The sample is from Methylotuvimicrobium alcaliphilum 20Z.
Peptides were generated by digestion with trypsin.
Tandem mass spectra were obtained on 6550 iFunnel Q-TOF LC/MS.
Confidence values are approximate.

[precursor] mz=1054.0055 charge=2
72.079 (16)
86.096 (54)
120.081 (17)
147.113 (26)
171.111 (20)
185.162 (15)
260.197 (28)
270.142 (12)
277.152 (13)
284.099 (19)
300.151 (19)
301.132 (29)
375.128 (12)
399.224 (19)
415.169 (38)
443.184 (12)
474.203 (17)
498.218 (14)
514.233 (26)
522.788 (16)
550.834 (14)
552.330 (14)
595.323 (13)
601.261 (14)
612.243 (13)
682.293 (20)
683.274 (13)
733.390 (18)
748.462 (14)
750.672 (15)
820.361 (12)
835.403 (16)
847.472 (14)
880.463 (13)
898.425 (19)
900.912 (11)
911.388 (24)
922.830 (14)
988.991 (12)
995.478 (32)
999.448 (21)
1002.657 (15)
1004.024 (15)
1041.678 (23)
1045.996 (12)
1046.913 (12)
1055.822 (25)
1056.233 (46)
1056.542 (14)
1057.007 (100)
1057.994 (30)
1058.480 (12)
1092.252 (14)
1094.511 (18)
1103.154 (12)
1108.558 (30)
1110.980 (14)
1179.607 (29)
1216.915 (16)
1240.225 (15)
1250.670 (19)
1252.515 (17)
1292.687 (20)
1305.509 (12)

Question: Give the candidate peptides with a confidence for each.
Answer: WNNVDADLAIDFMQDVLK - very strong

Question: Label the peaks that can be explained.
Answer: 72.079: immonium V, 86.096: immonium L/I, 120.081: immonium F, 147.113: y1, 260.197: y2, 284.099: b2-NH3, 301.132: b2, 415.169: b3, 443.184: internal-NNVD, 474.203: internal-MQDV, 514.233: b4, 612.243: b5-NH3, 682.293: b6-H2O, 683.274: b6-NH3, 733.390: y6, 880.463: y7, 911.388: b8-NH3, 995.478: y8, 999.448: b9, 1094.511: b10-H2O, 1108.558: y9, 1179.607: y10, 1292.687: y11

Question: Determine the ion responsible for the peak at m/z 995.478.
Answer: mz=995.478; ion=y8; description=the last 8 residues (DFMQDVLK), charge 1+

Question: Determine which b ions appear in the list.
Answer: b2, b3, b4 and b9.

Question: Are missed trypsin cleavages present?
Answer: No.